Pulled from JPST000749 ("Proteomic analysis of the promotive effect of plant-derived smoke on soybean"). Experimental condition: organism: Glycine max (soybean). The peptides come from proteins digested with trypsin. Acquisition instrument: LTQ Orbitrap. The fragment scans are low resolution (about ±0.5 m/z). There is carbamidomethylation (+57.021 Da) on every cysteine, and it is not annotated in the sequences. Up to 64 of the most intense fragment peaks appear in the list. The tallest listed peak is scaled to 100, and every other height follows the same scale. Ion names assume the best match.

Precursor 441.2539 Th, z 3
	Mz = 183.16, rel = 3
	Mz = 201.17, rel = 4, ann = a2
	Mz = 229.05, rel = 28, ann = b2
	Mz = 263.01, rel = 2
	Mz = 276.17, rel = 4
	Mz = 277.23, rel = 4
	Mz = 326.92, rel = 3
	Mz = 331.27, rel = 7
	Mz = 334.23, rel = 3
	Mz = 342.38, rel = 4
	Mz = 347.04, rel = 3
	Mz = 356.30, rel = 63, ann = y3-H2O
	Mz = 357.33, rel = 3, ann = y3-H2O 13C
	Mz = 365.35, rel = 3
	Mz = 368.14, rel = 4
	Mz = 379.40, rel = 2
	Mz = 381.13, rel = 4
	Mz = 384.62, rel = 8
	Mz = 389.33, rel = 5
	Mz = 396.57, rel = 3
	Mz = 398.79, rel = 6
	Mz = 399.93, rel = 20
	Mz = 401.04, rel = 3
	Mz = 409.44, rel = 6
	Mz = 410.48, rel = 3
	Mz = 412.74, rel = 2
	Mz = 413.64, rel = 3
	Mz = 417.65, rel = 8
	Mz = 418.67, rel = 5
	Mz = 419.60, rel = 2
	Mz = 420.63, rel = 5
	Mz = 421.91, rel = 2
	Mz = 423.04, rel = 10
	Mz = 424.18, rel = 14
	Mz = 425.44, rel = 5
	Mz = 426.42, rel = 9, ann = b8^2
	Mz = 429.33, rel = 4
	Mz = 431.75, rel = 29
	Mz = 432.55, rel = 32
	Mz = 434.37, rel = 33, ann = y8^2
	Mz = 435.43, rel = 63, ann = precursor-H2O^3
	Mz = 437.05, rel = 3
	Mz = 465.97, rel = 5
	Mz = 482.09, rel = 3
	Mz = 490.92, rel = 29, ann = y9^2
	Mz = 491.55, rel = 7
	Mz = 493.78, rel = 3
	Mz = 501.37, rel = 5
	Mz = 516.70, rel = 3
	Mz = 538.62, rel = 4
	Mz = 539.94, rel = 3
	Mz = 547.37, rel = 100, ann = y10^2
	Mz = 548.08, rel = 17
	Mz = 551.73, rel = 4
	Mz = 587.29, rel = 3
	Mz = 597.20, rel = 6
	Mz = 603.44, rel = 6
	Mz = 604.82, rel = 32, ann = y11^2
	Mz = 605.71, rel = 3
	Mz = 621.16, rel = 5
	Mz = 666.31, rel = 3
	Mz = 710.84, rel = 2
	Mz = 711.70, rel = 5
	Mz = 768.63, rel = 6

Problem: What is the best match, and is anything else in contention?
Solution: LDILATSHPNLK
Assignment confidence: 98%

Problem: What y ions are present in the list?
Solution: y8, y9, y10 and y11.

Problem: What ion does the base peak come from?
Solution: Peak at m/z 547.37, assigned y10^2: the last 10 residues (ILATSHPNLK), charge 2+.